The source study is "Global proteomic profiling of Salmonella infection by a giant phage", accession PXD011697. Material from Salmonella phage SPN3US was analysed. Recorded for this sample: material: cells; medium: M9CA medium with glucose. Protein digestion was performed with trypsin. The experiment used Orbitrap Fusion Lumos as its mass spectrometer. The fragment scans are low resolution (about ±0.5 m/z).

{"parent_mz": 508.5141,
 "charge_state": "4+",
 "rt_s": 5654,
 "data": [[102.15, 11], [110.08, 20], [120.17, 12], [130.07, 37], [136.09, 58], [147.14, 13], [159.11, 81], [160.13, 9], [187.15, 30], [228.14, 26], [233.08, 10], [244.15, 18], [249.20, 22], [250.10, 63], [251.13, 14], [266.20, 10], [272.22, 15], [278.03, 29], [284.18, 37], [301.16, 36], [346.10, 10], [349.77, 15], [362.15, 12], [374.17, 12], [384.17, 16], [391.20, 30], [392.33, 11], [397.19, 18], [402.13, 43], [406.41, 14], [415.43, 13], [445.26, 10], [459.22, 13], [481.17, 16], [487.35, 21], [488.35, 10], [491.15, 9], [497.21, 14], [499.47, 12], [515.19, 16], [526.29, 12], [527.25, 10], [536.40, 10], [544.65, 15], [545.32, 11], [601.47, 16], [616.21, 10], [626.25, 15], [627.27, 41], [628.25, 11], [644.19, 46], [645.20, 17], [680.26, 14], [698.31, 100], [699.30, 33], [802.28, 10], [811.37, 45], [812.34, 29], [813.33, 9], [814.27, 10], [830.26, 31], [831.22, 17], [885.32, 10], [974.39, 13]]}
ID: YHTLEWLNYIATELHK
Assignment confidence: 99%
Next best: -
Modified residues: none; Molecular formula: C96H139N23O26; Bond coverage: 14 of 15; Order taken from the database: Y1-H2
Fragment ions: 147.14: y1, 284.18: y2, 397.19: y3, 526.29: y4, 627.27: y5, 698.31: y6, 349.77: y6^2+, 811.37: y7, 974.39: y8, 544.65: y9^2+, 601.47: y10^2+, 301.16: b2, 402.13: b3, 515.19: b4, 644.19: b5, 830.26: b6, 130.07: y1-NH3, 680.26: y6-H2O, 497.21: b4-H2O, 626.25: b5-H2O, 374.17: a3, 616.21: a5, 802.28: a6, 110.08: imm. H, 136.09: imm. Y, 159.11: imm. W, 628.25: y5 isotope, 645.20: b5 isotope, 699.30: y6 isotope, 831.22: b6 isotope